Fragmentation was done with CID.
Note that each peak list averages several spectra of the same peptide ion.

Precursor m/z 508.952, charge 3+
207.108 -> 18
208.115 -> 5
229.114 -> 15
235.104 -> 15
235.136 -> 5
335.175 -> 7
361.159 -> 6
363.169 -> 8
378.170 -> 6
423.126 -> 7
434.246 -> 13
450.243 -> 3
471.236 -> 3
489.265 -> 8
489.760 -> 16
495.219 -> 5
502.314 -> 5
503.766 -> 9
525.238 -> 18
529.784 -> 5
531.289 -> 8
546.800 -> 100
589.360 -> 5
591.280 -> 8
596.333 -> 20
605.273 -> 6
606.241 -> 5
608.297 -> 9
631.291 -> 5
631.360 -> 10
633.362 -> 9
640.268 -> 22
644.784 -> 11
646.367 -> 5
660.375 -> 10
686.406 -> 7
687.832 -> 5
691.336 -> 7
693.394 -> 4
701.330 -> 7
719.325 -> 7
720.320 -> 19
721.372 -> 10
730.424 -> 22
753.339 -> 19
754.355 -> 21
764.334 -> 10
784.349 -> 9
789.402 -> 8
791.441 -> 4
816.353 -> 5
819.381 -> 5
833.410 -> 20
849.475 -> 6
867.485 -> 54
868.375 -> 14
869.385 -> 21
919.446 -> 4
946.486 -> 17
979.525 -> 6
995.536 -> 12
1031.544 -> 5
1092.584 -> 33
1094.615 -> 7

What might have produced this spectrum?
AYVVPQHVEELLK
Match confidence: very high

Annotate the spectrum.
y4 = 502.314; y5 = 631.360; y6 = 730.424; y7 = 867.485; y7^2 = 434.246; y8 = 995.536; y9 = 1092.584; y9^2 = 546.800; y10^2 = 596.333; b2 = 235.104; y7-H2O = 849.475; y8-H2O^2 = 489.265; y8-NH3^2 = 489.760; a2 = 207.108; int. VE = 229.114; int. PQH = 363.169; int. VEEL = 471.236; int. HVEE = 495.219; int. PQHVE = 591.280; int. PQHVEE = 720.320; a2 M+1 = 208.115

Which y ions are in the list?
y4, y5, y6, y7, y8, y9 and y10.

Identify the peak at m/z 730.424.
That peak, m/z 730.424, is y6: the last 6 residues (VEELLK), charge 1+.

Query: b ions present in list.
b2.

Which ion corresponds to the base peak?
The peak at m/z 546.800 comes from y9^2, that is, the last 9 residues (PQHVEELLK), charge 2+.